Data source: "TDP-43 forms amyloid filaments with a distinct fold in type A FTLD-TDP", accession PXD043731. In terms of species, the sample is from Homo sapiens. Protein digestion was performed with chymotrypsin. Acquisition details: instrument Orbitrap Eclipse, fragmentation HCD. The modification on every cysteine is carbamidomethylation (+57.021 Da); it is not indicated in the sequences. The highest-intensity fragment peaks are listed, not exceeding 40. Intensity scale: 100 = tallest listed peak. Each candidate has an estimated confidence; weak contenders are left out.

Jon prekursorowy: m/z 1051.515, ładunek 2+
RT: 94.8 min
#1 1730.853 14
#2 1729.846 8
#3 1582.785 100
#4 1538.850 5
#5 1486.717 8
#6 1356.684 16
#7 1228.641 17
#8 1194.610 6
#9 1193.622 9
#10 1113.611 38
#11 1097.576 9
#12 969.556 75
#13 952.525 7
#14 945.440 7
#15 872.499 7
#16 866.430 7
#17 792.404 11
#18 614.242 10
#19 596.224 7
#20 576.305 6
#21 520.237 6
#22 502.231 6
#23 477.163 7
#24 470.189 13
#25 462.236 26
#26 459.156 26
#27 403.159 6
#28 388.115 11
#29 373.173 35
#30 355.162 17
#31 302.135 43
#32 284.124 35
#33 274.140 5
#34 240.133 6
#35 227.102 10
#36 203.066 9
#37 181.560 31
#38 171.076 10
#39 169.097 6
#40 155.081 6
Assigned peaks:
mz,ion
155.081,int. PG
203.066,b2
227.102,int. PE
274.140,a3
284.124,b3-H2O
302.135,b3
355.162,b4-H2O
373.173,b4
470.189,int. PEQD
502.231,b5-H2O
520.237,b5
614.242,int. PEQDGS
872.499,y8
952.525,y9-NH3
969.556,y9
1113.611,y11
1228.641,y12
1356.684,y13
1582.785,y15
1729.846,y16
1730.853,y16 iso1
Best match: DSVAFPEQDGSPPGLRVTVM
Estimated confidence: 90%
Formula: C91H144N24O31S | Monoisotopic mass: 2101.0150 Da | Intensity explained: 70% | Bonds covered: 9 of 19 | Measured neutral mass: 2101.015 Da | Order taken from the database: D1-S2, P6-E7, G10-S11, P13-M20